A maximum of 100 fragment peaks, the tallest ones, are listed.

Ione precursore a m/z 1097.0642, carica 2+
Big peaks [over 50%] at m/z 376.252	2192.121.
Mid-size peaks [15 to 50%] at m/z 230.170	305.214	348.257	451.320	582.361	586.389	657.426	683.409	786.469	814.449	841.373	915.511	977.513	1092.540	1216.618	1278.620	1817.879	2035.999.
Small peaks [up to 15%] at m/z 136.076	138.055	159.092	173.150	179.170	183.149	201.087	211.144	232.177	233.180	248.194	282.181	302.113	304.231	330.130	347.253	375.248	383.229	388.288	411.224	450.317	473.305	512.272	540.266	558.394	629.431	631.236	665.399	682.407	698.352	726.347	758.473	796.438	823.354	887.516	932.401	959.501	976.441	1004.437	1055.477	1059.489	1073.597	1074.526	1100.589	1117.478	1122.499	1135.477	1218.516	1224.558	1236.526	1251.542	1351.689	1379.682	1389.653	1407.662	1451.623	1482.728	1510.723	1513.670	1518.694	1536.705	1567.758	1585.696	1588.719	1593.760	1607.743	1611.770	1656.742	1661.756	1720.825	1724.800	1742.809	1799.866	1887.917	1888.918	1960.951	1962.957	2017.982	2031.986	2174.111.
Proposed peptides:
* (+304.21)-APLAEEWDYMTMK(+304.21), 99%
Modified residues: a TMTpro tag on the N-terminus and a TMTpro tag on K13; Calculated mass: 2192.1143 Da; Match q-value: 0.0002; Source protein: Amine oxidase [flavin-containing] B (Maob, P19643); Taxon: Rattus norvegicus; Stretches of unproven order: none
Assigned peaks: 136.076 -> immonium Y | 159.092 -> immonium W | 183.149 -> int. PL-28 | 201.087 -> int. AE | 211.144 -> int. PL | 282.181 -> int. PLA | 302.113 -> int. WD | 305.214 -> intact tag | 330.130 -> int. AEE | 348.257 -> a1 | 376.252 -> b1 | 411.224 -> int. PLAE | 451.320 -> y1 | 473.305 -> b2 | 540.266 -> int. PLAEE | 558.394 -> a3 | 582.361 -> y2 | 586.389 -> b3 | 629.431 -> a4 | 657.426 -> b4 | 665.399 -> y3-18 | 683.409 -> y3 | 726.347 -> int. PLAEEW | 758.473 -> a5 | 786.469 -> b5 | 796.438 -> y4-18 | 814.449 -> y4 | 887.516 -> a6 | 915.511 -> b6 | 959.501 -> y5-18 | 977.513 -> y5 | 1074.526 -> y6-18 | 1092.540 -> y6 | 1216.618 -> b8 | 1278.620 -> y7 | 1351.689 -> a9 | 1379.682 -> b9 | 1389.653 -> y8-18 | 1407.662 -> y8 | 1482.728 -> a10 | 1510.723 -> b10 | 1518.694 -> y9-18 | 1536.705 -> y9 | 1593.760 -> b11-18 | 1607.743 -> y10 | 1611.770 -> b11 | 1720.825 -> y11 | 1724.800 -> b12-18 | 1742.809 -> b12 | 1799.866 -> y12-18 | 1817.879 -> y12

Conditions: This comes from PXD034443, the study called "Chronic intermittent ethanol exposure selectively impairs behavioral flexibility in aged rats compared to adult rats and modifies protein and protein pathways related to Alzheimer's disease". In terms of species, the sample is from Rattus norvegicus. Sample details: material: hippocampus; time: young adult (8 weeks old at start); tmt mix: ethanol gavage and water gavage rats; fraction: 2. The proteins had been digested by trypsin. The measurements were made on Q Exactive HF.